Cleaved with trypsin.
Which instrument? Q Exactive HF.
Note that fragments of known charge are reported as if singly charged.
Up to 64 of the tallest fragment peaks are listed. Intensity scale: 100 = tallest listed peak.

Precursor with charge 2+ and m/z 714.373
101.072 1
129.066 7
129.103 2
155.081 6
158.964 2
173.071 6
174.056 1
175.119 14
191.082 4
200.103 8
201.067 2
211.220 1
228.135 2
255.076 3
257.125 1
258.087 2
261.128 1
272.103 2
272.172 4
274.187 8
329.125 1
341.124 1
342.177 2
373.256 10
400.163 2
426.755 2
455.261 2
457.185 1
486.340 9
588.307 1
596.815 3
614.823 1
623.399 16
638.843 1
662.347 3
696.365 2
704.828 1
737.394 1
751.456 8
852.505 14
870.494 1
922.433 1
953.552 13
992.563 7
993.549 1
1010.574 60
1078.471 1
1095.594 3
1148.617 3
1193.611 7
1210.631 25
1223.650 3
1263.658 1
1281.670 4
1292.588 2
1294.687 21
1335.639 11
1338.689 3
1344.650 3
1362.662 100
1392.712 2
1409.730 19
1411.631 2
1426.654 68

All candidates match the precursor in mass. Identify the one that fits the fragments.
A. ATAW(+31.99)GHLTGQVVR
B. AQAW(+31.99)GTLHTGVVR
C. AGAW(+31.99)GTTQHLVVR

C, peptide AGAW(+31.99)GTTQHLVVR. Matching the b and y ions to the spectrum gives 4 for A, 5 for B and 13 for C.

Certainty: 0.90
Peak assignments: 1010.574 [y9+], 1210.631 [y10-H2O+], 623.399 [y5+], 852.505 [y7+], 175.119 [y1+], 953.552 [y8+], 373.256 [y3+], 486.340 [y4+], 751.456 [y6+], 274.187 [y2+], 200.103 [b3+], 992.563 [y9-H2O+], 129.066 [b2+], 1281.670 [y11-H2O+], 1338.689 [y12-H2O+], 426.755 [y7++], 400.163 [b4-H2O+], 101.072 [a2+], 993.549 [y9-NH3+], 614.823 [y10++], 457.185 [b5-H2O+]